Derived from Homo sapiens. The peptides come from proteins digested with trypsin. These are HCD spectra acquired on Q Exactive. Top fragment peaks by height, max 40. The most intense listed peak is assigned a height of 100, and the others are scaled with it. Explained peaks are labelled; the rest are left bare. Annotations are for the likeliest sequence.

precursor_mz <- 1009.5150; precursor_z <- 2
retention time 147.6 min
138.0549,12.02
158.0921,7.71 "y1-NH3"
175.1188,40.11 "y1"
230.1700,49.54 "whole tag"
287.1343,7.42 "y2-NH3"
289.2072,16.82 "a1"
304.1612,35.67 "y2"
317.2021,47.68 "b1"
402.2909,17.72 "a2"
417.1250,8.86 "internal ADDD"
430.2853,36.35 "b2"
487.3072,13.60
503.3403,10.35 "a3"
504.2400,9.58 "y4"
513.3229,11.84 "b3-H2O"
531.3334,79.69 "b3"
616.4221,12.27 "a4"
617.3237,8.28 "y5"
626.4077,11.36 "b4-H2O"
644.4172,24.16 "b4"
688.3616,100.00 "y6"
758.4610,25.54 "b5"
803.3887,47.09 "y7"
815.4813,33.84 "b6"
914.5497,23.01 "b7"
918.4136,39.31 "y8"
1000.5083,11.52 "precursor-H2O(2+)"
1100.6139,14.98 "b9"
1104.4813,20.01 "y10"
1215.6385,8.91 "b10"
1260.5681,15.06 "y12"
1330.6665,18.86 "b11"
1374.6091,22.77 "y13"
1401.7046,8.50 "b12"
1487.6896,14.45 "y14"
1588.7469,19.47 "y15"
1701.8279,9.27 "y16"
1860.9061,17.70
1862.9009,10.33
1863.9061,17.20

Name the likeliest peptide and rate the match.
  [TMT6plex]-SLTINGVADDDALAEER	near certain, 99%

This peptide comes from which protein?
DnaJ homolog subfamily B member 6 (DNAJB6, O75190), residues 226 to 242.

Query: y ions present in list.
y1, y2, y4, y5, y6, y7, y8, y10, y12, y13, y14, y15 and y16.